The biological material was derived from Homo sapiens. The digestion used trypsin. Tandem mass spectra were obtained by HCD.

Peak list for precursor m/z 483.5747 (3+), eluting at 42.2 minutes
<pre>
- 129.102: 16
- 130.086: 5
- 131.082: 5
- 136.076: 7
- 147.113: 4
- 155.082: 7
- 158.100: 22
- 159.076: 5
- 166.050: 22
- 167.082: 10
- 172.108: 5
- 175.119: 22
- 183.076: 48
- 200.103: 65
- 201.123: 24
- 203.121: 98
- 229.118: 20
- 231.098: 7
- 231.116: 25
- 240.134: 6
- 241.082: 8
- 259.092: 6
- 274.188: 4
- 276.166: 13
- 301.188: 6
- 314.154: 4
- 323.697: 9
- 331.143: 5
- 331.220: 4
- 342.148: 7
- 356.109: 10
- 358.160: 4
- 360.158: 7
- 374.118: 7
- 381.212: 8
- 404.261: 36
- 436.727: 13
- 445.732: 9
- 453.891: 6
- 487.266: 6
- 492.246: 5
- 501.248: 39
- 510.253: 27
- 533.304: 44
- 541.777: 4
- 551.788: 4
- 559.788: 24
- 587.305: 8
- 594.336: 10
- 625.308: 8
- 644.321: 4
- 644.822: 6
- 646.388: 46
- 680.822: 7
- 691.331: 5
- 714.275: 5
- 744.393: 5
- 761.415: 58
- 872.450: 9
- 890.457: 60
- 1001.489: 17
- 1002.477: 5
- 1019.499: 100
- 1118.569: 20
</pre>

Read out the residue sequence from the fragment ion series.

The precursor ion (m/z 483.5747, charge 3+) has a neutral mass of 1447.702 Da.

y ladder as read from the C-terminus, with water plus a proton (19.018) as the base:
y1 175.119: +156.101 = R
y2 276.166: +101.047 = T
y3 404.261: +128.095 = K
y4 533.304: +129.043 = E
y5 646.388: +113.084 = L/I
y6 761.415: +115.027 = D
y7 890.457: +129.042 = E
y8 1019.499: +129.042 = tentatively E
y9 1118.569: +99.070 = V
Remaining mass between the last y ion and MH+: 330.14 = a stretch of undetermined residues

The b ions, taken from the N-terminus, build up from a proton (1.007):
b2 200.103: +199.096 = perhaps A + Q (order unknown)
b3 331.143: +131.040 = M

These steps get as far as {199.096}MV{129.042}EDLEKTR, leaving the gaps open. I and L are not distinguished.

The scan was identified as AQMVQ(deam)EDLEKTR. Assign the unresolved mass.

The gap of 199.096 is AQ, calculated 199.096.
The gap of 129.042 is Q(deam), calculated 129.043.
Whole peptide: calculated 1447.698 Da, measured 1447.702.

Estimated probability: 99%
Peaks accounted for:
| m/z | ion |
|---|---|
| 172.108 | a2 |
| 175.119 | y1 |
| 183.076 | b2-NH3 |
| 200.103 | b2 |
| 201.123 | internal VQ(deam)-CO |
| 203.121 | internal MV-CO |
| 229.118 | internal VQ(deam) |
| 231.098 | internal Q(deam)E-CO |
| 231.116 | internal MV |
| 241.082 | internal Q(deam)E-H2O |
| 259.092 | internal Q(deam)E |
| 276.166 | y2 |
| 323.697 | y5^2 |
| 331.143 | b3 |
| 356.109 | internal Q(deam)ED-H2O |
| 358.160 | internal VQ(deam)E |
| 360.158 | internal MVQ(deam) |
| 374.118 | internal Q(deam)ED |
| 381.212 | y6^2 |
| 404.261 | y3 |
| 436.727 | y7-H2O^2 |
| 445.732 | y7^2 |
| 501.248 | y8-H2O^2 |
| 510.253 | y8^2 |
| 533.304 | y4 |
| 559.788 | y9^2 |
| 625.308 | y10^2 |
| 646.388 | y5 |
| 680.822 | y11-NH3^2 |
| 744.393 | y6-NH3 |
| 761.415 | y6 |
| 872.450 | y7-H2O |
| 890.457 | y7 |
| 1001.489 | y8-H2O |
| 1002.477 | y8-NH3 |
| 1019.499 | y8 |
| 1118.569 | y9 |